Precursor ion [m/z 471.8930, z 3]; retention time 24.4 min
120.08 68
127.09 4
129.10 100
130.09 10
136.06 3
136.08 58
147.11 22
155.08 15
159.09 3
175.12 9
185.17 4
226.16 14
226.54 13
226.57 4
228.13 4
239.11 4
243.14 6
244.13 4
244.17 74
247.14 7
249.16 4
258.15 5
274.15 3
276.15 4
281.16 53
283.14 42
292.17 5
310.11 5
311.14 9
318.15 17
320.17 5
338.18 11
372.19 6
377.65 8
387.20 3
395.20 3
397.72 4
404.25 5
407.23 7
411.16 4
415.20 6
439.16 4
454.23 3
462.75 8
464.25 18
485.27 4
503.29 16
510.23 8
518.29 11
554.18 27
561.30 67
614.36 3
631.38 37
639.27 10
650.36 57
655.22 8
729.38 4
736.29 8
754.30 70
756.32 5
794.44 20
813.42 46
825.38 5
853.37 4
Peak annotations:
y_1+	147.11
y_2+	244.17
y_3+	407.23
y_4+	464.25
y_5+	561.30
y_5++	281.16
b_3+	338.18
b_4+	395.20
b_5+	510.23
b_6+	639.27
b_7+	754.30
b_7++	377.65
b_8+	853.37
y_1-H2O+	129.10
y_1-NH3+	130.09
y_2-H2O+	226.16
b_3-H2O+	320.17
b_7-H2O+	736.29
a_8+	825.38
internal PG-CO	127.09
internal PG	155.08
internal TH	239.11
internal HGD	310.11
internal PGY	318.15
internal THGD	411.16
internal PGYP	415.20
internal HGDE	439.16
immonium Y	136.08
Assignment: VTHGDEDVPGYPK
Confidence: 0.99
Mods: none | Elemental formula: C62H92N16O22 | Bond coverage: 10 of 12 | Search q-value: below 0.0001 | Source protein: Peptidase family protein (Ferpe_1345, H9UD29) | Taxon: Fervidobacterium pennivorans

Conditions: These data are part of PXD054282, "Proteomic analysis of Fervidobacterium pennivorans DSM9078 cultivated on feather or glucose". Species sampled: Fervidobacterium pennivorans DSM 9078. Sample details: strain: DSM 9078; genome: CP003260. Proteolysis was carried out with trypsin. Analysis was carried out on Orbitrap Exploris 480.